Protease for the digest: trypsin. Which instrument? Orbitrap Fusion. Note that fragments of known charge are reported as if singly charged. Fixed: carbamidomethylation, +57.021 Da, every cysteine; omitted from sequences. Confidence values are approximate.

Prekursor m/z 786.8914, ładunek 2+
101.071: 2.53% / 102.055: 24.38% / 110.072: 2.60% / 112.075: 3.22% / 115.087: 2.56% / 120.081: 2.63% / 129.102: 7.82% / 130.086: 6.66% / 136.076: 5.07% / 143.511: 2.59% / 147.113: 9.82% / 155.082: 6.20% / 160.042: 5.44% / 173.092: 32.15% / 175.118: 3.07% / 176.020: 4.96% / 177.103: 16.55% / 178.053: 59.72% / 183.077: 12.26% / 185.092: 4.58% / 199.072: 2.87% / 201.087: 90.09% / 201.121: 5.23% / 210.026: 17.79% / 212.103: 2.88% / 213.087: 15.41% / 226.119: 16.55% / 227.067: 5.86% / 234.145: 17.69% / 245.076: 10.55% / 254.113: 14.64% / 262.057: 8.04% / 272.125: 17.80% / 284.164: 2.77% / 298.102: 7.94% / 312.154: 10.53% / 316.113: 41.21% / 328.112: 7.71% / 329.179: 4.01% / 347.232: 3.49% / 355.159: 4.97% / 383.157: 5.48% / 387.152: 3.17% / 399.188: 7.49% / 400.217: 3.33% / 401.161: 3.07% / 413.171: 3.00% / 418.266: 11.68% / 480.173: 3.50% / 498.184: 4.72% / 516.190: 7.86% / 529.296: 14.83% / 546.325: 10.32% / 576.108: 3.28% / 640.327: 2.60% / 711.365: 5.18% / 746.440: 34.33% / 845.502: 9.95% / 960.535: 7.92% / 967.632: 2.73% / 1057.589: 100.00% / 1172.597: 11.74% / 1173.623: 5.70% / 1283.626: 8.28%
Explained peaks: y1+ (147.113); y2+ (234.145); y3+ (347.232); y4+ (418.266); y5+ (546.325); y7+ (746.440); y8+ (845.502); y9+ (960.535); y10+ (1057.589); y10++ (529.296); b2+ (201.087); b3+ (272.125); b5+ (516.190); y1-H2O+ (129.102); y1-NH3+ (130.086); b2-H2O+ (183.077); b3-H2O+ (254.113); b4-H2O+ (383.157); b5-H2O+ (498.184); a1+ (102.055); a2+ (173.092); int DP-CO (185.092); int SI (201.121); int DP (213.087); int ED-H2O (227.067); int ED (245.076); int AED-H2O (298.102); int PDV (312.154); int AED (316.113); int DPD (328.112); int SIQ (329.179); int AAED (387.152); int PDVS (399.188); int SIQA (400.217); int PDVSIQ (640.327); imm. Q (101.071)
Rank 1: EAAEDPDVSIQALSK (near certain, 99%)
Modifications: none
Monoisotopic mass: 1571.7679 Da
Bond coverage: 11 of 14
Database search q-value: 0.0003